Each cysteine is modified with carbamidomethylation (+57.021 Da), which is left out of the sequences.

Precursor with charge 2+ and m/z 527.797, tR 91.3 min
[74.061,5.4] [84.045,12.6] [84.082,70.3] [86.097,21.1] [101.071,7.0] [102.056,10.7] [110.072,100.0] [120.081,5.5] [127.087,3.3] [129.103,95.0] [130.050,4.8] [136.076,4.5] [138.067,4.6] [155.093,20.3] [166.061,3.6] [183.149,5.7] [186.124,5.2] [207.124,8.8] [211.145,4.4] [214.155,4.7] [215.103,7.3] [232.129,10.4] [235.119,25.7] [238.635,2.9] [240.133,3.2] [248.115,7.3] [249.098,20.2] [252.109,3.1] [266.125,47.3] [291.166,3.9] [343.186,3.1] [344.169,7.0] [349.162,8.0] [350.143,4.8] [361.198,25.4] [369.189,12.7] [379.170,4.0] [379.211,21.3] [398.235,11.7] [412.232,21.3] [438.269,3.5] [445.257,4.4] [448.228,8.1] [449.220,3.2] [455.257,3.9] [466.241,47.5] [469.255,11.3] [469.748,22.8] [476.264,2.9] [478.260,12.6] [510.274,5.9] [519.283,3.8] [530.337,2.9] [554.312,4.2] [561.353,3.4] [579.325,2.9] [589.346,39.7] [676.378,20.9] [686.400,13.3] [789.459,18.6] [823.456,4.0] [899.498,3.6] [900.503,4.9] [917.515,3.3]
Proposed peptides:
#1 HQLPLPHNV - fairly confident
#2 HQISN(+0.98)LLTK - doubtful
PTMs: none | Molecular formula: C48H75N15O12 | Calculated monoisotopic mass: 1053.5720 Da | Intensity explained: 63% | Cleavages seen: 8 of 8 | Order taken from the database: none
Fragment assignments (best match): [(84.045, "imm. Q-NH3"), (86.097, "imm. L/I"), (101.071, "imm. Q"), (110.072, "imm. H"), (183.149, "int. LP-CO"), (207.124, "int. PH-CO"), (211.145, "int. LP"), (215.103, "y2-NH3"), (232.129, "y2"), (235.119, "int. PH"), (238.635, "b4++"), (248.115, "b2-H2O"), (249.098, "b2-NH3"), (252.109, "int. HN"), (266.125, "b2"), (349.162, "int. PHN"), (361.198, "b3-H2O"), (369.189, "y3"), (379.211, "b3"), (412.232, "b7++"), (445.257, "int. PLPH"), (448.228, "y4-H2O"), (449.220, "y4-NH3"), (466.241, "y4"), (469.255, "b8++"), (476.264, "b4"), (519.283, "parent-NH3++"), (561.353, "a5"), (579.325, "y5"), (589.346, "b5"), (676.378, "y6"), (686.400, "b6"), (789.459, "y7"), (823.456, "b7"), (900.503, "y8-NH3"), (917.515, "y8")]

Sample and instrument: The sample comes from Homo sapiens. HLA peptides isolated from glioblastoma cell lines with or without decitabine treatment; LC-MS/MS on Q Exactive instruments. Sample details: material: glioblastoma cell line cells. Fragmentation used: HCD.